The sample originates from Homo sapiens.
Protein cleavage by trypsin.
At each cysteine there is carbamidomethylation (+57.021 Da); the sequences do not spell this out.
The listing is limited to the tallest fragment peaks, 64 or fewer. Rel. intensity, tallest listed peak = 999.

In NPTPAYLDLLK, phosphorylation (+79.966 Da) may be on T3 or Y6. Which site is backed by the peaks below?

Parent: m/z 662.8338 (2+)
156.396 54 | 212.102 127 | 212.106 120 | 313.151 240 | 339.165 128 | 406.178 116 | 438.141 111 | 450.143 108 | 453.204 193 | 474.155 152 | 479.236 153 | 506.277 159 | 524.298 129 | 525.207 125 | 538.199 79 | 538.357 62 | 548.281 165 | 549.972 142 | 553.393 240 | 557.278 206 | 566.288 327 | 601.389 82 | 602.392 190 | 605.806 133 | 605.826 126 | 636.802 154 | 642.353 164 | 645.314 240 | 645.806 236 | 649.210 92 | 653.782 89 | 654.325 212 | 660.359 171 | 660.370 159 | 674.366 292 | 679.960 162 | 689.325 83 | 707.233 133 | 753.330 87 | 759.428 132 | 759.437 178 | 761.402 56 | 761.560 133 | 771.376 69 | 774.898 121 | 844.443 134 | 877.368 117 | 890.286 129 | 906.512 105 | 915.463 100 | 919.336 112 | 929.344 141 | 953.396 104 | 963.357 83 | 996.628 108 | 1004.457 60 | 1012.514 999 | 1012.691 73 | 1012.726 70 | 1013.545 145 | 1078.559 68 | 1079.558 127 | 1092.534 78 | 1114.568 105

A fit to b3 at 313.151, y7 at 915.463 and y8 at 1012.514 is obtained with Y6 and not with T3. With the modification at Y6, the peptide reads NPTPAY(+79.97)LDLLK.

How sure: 0.99
Fragment annotation: 212.102 -> b2 | 313.151 -> b3 | 525.207 -> internal PAY(+79.97)L | 548.281 -> y9-H2O(2+) | 557.278 -> y9(2+) | 601.389 -> y5 | 605.806 -> y10(2+) | 654.325 -> prec-NH3(2+) | 707.233 -> b6-NH3 | 915.463 -> y7 | 1012.514 -> y8